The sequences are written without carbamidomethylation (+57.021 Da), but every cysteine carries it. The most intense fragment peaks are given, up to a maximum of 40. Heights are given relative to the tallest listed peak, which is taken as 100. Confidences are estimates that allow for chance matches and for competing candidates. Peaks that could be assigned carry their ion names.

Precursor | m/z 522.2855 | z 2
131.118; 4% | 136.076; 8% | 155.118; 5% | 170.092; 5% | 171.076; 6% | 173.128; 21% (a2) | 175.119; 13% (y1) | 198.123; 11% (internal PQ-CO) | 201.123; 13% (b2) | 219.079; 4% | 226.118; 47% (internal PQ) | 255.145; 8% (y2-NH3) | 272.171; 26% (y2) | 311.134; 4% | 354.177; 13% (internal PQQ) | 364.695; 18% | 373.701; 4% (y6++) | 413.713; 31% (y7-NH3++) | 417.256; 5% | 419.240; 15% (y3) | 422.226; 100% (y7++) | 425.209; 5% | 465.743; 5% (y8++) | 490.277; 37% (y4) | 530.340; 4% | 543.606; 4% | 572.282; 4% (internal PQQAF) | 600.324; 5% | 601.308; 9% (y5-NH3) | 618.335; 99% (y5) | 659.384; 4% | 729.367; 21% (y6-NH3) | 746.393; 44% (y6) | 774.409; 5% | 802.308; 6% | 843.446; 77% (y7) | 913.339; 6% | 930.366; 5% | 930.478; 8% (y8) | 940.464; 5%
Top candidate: LSPQQAFPR [0.99]
Modified residues: none
Calculated mass: 1042.5560 Da
Precursor mass error: +0.4 ppm
Intensity explained: 85%
Backbone bonds with an ion: 8 of 8
Measured neutral mass: 1042.556 Da
Order not shown by the fragments: none

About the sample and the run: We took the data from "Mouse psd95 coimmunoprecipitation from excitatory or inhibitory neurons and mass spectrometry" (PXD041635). The origin of the sample is Mus musculus. The study identifies PSD95-associated proteins in excitatory versus inhibitory neurons of mouse brain. A Cre-dependent PSD95-GFP knock-in was expressed in CaMKII-positive excitatory or vGAT-positive inhibitory neurons, and PSD95 complexes were pulled down with a GFP nanobody for proteomic analysis. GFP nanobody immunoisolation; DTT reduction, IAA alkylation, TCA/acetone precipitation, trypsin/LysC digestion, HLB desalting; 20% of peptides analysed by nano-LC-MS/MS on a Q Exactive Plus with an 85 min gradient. Conditions of this sample: genotype: PSD95-GFP knock-in, Cre in CaMKII excitatory neurons; neuron type: excitatory; extract: GFP nanobody pull-down of PSD95 complexes. The digest was prepared with trypsin. The technique used to fragment the peptides was HCD.